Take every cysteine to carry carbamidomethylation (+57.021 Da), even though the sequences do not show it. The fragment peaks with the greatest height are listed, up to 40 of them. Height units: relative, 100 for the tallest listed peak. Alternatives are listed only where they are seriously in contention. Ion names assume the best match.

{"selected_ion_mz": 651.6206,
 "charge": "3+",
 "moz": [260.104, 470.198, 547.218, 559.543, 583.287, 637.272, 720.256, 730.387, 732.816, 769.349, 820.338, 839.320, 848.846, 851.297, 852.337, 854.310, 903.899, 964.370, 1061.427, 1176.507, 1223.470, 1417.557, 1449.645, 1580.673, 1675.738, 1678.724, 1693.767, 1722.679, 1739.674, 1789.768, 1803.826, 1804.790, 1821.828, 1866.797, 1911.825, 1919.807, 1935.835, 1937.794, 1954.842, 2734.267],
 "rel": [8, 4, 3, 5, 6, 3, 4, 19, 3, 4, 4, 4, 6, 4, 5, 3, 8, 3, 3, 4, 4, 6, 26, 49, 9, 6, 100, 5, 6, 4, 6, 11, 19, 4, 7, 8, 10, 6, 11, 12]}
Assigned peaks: 730.387 y6; 1449.645 y11; 1580.673 y12; 1693.767 y13; 1821.828 y14; 260.104 b2; 1223.470 b9; 1675.738 y13-H2O; 1803.826 y14-H2O; 1804.790 y14-NH3
Best hit: MQIMCCRNEPLCNKV
Certainty: very likely
Modifications: only the fixed ones
Elemental formula: C77H133N25O24S5
Error: -8.1 ppm
Neutral mass: 1951.840 Da
Residues whose order the peaks leave open: C5-E9, P10-V15

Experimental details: The sample under study is from Mus musculus. Conditions of this sample: material: sperm from caudal epididymis; time: 8 weeks old; multiplexed genotypes: Tmem232 knockout and wild type. Digest: trypsin. Instrument used: timsTOF Pro. Processing: isotope clusters collapsed and converted to charge 1; other peaks left as measured.